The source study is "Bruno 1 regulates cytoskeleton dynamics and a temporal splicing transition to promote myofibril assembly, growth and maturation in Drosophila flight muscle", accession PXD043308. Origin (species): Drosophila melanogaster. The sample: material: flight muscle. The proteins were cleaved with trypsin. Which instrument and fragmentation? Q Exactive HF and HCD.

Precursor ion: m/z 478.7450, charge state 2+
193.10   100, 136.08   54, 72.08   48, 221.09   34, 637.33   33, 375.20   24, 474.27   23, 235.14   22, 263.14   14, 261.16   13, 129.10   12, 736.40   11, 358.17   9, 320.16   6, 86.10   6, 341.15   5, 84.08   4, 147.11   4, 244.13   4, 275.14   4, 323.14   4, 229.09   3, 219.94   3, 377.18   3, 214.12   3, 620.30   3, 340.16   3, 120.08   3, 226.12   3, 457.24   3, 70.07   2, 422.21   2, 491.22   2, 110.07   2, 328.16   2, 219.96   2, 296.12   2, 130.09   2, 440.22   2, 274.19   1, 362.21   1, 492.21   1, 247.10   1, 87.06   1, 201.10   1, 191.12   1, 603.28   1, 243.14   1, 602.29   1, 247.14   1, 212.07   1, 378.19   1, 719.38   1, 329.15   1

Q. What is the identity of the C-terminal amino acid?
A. The residue is lysine (K).

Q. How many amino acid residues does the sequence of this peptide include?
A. The peptide is 8 residues long.

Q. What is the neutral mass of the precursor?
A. Mass (neutral) 955.475 Da, computed as (m/z − 1.00728) × 2.

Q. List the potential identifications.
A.
#1 GYVYVNNK: very high

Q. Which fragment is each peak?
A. 193.10 a2 | 136.08 Y immonium | 72.08 V immonium | 221.09 b2 | 637.33 y5 | 375.20 y3 | 474.27 y4 | 235.14 int YV-CO | 263.14 int YV | 261.16 y2 | 129.10 y1-H2O | 736.40 y6 | 358.17 y3-NH3 | 320.16 b3 | 84.08 K-NH3 immonium | 147.11 y1 | 244.13 y2-NH3 | 229.09 int NN | 377.18 int YVN | 214.12 int VN | 620.30 y5-NH3 | 457.24 y4-NH3 | 491.22 int YVNN | 328.16 int VNN | 130.09 y1-NH3 | 362.21 int VYV | 87.06 N immonium | 201.10 int NN-CO | 243.14 y2-H2O | 719.38 y6-NH3

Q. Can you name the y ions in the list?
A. y1, y2, y3, y4, y5 and y6.